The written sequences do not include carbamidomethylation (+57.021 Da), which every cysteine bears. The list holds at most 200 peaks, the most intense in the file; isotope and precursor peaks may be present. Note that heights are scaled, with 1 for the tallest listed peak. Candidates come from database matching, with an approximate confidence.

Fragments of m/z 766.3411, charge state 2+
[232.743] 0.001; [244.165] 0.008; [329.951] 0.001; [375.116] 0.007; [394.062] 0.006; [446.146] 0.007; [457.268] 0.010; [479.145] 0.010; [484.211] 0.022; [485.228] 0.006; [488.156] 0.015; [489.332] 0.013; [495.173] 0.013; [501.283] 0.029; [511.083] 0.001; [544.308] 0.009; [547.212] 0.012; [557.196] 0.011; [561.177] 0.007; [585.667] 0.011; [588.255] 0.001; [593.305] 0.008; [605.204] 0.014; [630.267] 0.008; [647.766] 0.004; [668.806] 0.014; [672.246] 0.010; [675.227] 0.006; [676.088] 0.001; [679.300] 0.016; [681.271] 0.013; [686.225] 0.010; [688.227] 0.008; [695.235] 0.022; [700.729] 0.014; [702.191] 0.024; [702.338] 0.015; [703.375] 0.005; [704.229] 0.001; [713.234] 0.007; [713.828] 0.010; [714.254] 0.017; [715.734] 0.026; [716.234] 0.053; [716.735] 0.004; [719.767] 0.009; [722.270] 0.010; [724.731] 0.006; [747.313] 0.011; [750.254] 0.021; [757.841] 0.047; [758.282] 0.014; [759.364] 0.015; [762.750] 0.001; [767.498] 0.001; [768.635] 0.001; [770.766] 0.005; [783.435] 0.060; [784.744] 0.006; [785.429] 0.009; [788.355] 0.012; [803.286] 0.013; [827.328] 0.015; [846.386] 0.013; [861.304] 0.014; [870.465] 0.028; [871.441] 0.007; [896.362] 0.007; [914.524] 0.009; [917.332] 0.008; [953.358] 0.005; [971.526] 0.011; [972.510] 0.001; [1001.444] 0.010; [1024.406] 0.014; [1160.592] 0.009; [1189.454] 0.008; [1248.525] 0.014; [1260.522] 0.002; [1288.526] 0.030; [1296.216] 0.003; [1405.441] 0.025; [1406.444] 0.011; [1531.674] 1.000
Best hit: SN[Deamidated]GDADTSPAASGGVPK
Confidence in the match: leaning, 75%
Assignments:
mz,ion
244.165,y2+
375.116,b4+
446.146,b5+
457.268,y5+
544.308,y6+
561.177,b6+
713.828,y16-H2O++
757.841,precursor-NH3++
783.435,y9+
870.465,y10+
917.332,b10+
971.526,y11+
1189.454,b14+
1288.526,b15+

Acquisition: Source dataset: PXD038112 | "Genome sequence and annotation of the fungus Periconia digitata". The sample derives from Periconia digitata. Conditions of this sample: strain: Y3 (CNCM I-4278); material: mycelium. Proteolysis: trypsin. The instrument used was timsTOF Pro.